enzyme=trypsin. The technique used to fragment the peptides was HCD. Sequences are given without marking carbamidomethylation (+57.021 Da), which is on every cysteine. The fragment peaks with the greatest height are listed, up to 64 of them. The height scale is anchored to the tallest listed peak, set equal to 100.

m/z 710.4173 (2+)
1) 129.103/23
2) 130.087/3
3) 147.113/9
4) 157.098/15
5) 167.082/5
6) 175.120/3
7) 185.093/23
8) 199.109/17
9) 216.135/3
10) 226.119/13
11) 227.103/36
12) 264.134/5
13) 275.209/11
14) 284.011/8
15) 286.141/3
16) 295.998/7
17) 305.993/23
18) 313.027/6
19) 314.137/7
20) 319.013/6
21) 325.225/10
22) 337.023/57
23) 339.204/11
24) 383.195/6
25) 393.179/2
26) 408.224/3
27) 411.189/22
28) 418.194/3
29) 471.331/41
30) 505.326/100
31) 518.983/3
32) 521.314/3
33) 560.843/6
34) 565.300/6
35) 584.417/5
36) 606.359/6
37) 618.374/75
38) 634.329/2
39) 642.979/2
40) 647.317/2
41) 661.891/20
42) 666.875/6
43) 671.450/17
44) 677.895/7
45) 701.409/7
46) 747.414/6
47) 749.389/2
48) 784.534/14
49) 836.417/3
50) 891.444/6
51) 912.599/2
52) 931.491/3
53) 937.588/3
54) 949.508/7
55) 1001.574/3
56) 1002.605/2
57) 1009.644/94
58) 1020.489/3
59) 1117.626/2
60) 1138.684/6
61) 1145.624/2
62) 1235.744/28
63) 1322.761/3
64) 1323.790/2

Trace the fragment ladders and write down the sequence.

For precursor m/z 710.4173 and charge 2+: neutral mass 1418.820 Da.

Reading from the C-terminal end, the y series starts at water plus a proton (19.018):
y1 147.113: +128.095 = K
y2 275.209: +128.096 = K
y4 471.331: +196.122 = a mass that would fit P + V
y5 584.417: +113.086 = L/I
y6 671.450: +87.033 = S
y7 784.534: +113.084 = L/I
y8 912.599: +128.065 = Q
y9 1009.644: +97.045 = P
y10 1138.684: +129.040 = E
y11 1235.744: +97.060 = P
y12 1322.761: +87.017 = S
Mass difference, last y ion to MH+: 97.07 = P

The b ladder begins at 1.007 (a proton) and is read from the N-terminus:
b2 185.093: +184.086 = a mass that would fit P + S
b4 411.189: +226.096 = a mass that would fit E + P
b ion 749.389: +338.200 = a gap, left open
b ion 836.417: +87.028 = S
b ion 949.508: +113.091 = L/I
b ion 1145.624: +196.116 = a mass that would fit P + V
Last b ion to whole peptide (MH+, less water): 256.19 = possibly K + K

That gives PSPEPQLSL<gap 196.116>KK; these steps do not settle the rest. Leu and Ile weigh the same, so both are written L.

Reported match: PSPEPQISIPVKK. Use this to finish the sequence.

- PV: calculated 196.121, observed 196.116
Calculated mass 1418.813 Da; observed 1418.820 Da.

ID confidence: 99%
Fragment matches:
129.103,y_1-H2O
130.087,y_1-NH3
147.113,y_1
157.098,a_2
167.082,b_2-H2O
185.093,b_2
199.109,int PE-CO
226.119,int PQ
227.103,int PE
264.134,b_3-H2O
275.209,y_2
314.137,int SPE
325.225,int PVK
339.204,int PQI
383.195,a_4
393.179,b_4-H2O
411.189,b_4
471.331,y_4
505.326,y_9 2+
560.843,y_10-H2O 2+
565.300,int PEPQI
584.417,y_5
618.374,y_11 2+
661.891,y_12 2+
671.450,y_6
701.409,prec-H2O 2+
749.389,b_7
784.534,y_7
836.417,b_8
912.599,y_8
931.491,b_9-H2O
949.508,b_9
1009.644,y_9
1117.626,a_11
1138.684,y_10
1145.624,b_11
1235.744,y_11
1322.761,y_12